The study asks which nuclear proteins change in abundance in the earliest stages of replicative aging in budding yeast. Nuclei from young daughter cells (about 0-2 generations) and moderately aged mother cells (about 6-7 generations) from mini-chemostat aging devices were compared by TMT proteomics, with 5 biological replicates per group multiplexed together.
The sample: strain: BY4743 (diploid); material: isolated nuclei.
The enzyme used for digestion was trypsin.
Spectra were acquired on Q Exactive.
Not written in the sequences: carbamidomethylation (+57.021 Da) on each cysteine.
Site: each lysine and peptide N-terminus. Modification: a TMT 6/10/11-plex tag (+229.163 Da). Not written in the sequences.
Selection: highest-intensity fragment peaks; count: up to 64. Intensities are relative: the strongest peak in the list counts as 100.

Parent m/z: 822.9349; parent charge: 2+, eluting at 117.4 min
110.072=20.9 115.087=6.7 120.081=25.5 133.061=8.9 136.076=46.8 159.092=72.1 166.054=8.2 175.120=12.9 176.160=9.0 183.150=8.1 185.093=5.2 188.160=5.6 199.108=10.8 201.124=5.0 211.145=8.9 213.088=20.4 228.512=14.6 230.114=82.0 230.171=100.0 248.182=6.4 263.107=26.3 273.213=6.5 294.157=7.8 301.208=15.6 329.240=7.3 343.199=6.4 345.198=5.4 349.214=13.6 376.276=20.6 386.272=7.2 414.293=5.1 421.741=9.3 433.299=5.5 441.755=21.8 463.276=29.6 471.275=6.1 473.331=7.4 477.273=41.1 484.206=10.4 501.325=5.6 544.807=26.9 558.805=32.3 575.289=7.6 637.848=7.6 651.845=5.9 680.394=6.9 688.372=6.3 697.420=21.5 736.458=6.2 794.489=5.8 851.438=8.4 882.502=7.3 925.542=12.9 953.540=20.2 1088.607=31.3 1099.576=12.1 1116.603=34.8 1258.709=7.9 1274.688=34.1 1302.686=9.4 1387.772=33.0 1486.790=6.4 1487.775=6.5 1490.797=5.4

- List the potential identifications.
  RVPDANAYWLPN
Match confidence: 99%

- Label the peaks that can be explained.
  cleaved tag = 230.171, y2 = 230.114, W immonium = 159.092, Y immonium = 136.076, b7 2+ = 477.273, b8 = 1116.603, a9 = 1274.688, b8 2+ = 558.805, a8 = 1088.607, b6 2+ = 441.755, b4 = 697.420, y2-NH3 = 213.088, b7 = 953.540, a7 = 925.542, b8-NH3 = 1099.576, b9 = 1302.686, internal LP = 211.145, y1 = 133.061, internal LP-CO = 183.150, b6 = 882.502, b1 = 386.272, b4-NH3 = 680.394, y3 = 343.199, b9 2+ = 651.845

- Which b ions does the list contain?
  b1, b4, b6, b7, b8 and b9.